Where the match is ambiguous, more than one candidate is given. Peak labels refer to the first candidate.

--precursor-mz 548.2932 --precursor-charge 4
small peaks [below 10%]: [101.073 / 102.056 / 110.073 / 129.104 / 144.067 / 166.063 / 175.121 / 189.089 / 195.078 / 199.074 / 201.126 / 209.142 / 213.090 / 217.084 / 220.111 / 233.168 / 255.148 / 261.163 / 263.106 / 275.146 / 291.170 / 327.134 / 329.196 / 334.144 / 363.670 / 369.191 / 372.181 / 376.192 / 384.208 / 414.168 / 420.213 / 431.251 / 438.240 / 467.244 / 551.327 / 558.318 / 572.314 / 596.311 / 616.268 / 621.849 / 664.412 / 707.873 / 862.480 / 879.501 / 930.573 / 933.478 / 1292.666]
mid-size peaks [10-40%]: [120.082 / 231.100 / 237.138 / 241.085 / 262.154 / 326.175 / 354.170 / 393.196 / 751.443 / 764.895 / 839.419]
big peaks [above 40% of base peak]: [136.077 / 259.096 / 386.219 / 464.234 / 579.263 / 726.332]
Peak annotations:
175.121  y1+
329.196  y3+
386.219  y4+
275.146  y5++
237.138  b2+
384.208  b3+
933.478  b8+
467.244  b8++
572.314  b10++
621.849  b11++
707.873  b13++
764.895  b14++
255.148  y2-NH3+
369.191  y4-NH3+
209.142  a2+
596.311  PLVGDN internal
101.073  imm. Q
110.073  imm. H
120.082  imm. F
136.077  imm. Y
Match: VHFQNLGHPLVGDNLYGGPR 50%; else VHFQNIGHPLVGDNLYGGPR 50%

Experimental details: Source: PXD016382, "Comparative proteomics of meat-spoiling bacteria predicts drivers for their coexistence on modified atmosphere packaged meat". Conditions of this sample: material: bacterial cells; medium: meat simulation medium; time: exponential growth phase. The protease used was trypsin. Fragmentation: HCD; instrument: Q Exactive HF-X.